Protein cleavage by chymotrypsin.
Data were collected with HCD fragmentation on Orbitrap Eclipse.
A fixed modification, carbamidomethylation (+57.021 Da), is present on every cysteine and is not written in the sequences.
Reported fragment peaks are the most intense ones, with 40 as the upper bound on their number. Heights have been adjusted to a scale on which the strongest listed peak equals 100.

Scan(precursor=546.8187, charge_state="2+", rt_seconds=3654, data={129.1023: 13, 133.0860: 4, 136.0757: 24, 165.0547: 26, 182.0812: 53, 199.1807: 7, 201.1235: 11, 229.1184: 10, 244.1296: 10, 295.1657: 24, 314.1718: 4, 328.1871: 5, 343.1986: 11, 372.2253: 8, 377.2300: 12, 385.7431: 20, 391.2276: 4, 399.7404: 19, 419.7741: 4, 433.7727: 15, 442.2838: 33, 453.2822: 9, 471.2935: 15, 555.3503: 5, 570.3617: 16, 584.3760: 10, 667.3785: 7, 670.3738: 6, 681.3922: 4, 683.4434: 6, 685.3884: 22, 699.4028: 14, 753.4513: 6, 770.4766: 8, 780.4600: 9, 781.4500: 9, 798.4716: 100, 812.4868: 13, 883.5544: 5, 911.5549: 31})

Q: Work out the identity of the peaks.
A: 182.0812 y1, 295.1657 y2, 244.1296 b2, 372.2253 b3, 471.2935 b4, 570.3617 b5, 685.3884 b6, 343.1986 b6++, 798.4716 b7, 399.7404 b7++, 911.5549 b8, 453.2822 b4-H2O, 667.3785 b6-H2O, 780.4600 b7-H2O, 781.4500 b7-NH3, 391.2276 b7-NH3++, 770.4766 a7, 201.1235 DL-CO internal, 229.1184 DL internal, 314.1718 VVD internal, 328.1871 VDL internal, 136.0757 imm(Y)

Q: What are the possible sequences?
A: KDKVVDLLY
Certainty: almost certain, 99%
Other possibilities: none in contention

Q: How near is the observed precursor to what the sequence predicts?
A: Theoretical m/z = 546.8186, thus error = +0.2 ppm.

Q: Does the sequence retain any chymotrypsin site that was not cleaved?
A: Cleavage did not occur after L7 and L8; the total is 2.

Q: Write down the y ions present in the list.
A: y1 and y2.